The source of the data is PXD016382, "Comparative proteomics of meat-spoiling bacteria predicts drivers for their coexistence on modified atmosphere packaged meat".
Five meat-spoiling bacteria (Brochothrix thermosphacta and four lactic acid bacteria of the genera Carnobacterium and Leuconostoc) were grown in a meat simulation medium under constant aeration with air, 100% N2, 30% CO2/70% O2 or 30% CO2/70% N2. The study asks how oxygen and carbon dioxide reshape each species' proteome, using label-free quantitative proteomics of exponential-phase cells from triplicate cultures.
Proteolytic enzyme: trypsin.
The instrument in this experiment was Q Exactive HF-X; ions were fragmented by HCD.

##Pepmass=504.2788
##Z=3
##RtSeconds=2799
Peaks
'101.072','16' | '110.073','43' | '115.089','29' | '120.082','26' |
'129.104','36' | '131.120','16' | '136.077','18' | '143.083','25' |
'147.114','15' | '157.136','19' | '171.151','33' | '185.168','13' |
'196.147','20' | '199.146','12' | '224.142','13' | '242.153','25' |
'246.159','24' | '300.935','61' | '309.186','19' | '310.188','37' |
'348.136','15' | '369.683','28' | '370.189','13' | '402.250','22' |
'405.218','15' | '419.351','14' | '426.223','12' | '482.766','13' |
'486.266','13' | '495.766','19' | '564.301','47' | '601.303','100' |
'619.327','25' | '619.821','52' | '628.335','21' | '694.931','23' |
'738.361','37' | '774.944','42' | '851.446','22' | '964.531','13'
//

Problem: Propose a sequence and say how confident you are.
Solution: AAIQYLLHPEEAR [99%]

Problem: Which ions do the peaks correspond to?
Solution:
Q immonium 101.072
H immonium 110.073
a2 115.089
Y immonium 136.077
b2 143.083
internal IQ 242.153
y2 246.159
y6^2+ 369.683
internal IQY 405.218
y7^2+ 426.223
y8^2+ 482.766
y9^2+ 564.301
y5 601.303
y10-H2O^2+ 619.327
y10-NH3^2+ 619.821
y10^2+ 628.335
y6 738.361
y7 851.446
y8 964.531

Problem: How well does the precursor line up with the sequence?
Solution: The calculated m/z equals 504.2719; accordingly, the error equals +13.6 ppm.

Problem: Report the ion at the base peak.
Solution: m/z 601.303 = y5; the last 5 residues (PEEAR), charge 1+.

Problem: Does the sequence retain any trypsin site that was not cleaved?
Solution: None were missed.